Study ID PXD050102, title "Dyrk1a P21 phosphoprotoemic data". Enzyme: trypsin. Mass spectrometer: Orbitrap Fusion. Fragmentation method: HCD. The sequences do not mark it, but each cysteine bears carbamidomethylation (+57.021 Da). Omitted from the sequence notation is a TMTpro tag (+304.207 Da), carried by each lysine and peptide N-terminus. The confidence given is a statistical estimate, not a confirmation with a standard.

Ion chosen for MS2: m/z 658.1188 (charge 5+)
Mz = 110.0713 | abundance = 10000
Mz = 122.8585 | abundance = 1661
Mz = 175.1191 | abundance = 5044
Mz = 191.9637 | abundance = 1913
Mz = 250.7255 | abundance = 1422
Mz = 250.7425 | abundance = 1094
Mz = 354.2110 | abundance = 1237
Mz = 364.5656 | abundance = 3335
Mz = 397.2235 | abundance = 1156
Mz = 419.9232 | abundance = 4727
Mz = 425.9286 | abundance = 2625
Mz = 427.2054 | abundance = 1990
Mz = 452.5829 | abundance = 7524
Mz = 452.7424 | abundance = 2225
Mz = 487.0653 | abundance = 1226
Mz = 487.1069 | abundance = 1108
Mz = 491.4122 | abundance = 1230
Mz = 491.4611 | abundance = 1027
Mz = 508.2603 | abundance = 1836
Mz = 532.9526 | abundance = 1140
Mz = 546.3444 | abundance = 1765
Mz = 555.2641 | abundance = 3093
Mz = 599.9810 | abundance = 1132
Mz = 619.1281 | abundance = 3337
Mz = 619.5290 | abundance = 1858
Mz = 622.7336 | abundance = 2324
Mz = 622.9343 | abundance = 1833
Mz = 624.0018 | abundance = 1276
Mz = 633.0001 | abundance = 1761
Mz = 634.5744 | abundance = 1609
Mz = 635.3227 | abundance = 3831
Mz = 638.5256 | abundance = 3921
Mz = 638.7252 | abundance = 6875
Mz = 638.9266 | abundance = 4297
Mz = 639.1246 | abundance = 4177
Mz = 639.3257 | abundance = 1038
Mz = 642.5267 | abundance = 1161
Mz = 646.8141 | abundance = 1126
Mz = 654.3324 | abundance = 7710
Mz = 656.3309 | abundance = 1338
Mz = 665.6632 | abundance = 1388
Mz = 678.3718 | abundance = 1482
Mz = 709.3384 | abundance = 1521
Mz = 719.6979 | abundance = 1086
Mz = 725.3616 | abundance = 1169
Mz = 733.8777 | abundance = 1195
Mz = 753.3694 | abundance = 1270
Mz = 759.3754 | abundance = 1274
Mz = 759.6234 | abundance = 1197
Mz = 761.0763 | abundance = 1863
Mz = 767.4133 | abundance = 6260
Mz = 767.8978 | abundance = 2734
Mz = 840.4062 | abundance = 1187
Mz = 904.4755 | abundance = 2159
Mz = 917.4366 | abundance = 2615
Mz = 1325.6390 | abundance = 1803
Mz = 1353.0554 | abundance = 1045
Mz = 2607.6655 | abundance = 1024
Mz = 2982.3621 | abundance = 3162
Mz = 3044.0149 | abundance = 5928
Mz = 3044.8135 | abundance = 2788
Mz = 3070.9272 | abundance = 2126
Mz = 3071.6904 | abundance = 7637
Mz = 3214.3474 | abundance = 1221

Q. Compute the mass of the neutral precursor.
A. The calculation (m/z − 1.00728) × 5 returns 3285.558 Da.

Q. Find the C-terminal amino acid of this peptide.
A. Arginine, symbol R.

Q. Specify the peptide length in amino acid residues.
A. 23 amino acid residues.

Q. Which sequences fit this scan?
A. KRS(+79.97)EPS(+79.97)PGSSGGVMEQHLVQHDR [very strong, 99%]

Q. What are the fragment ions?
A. 110.0713 is Imm-H; 175.1191 is y1; 354.2110 is b3+++; 397.2235 is b4+++; 427.2054 is y3; 452.7424 is y7++; 508.2603 is y8-NH3++; 546.3444 is b4-H3PO4++; 555.2641 is y4; 638.5256 is prec-H3PO4^5; 638.7252 is prec-H3PO4^5 M+1; 638.9266 is prec-H3PO4^5 M+2; 639.1246 is prec-H3PO4^5 M+3; 646.8141 is y10++; 654.3324 is y5; 665.6632 is b13+++; 678.3718 is b6-H3PO4++; 709.3384 is b14+++; 753.3694 is y13++; 767.4133 is y6; 840.4062 is y15++; 904.4755 is y7; 917.4366 is y17++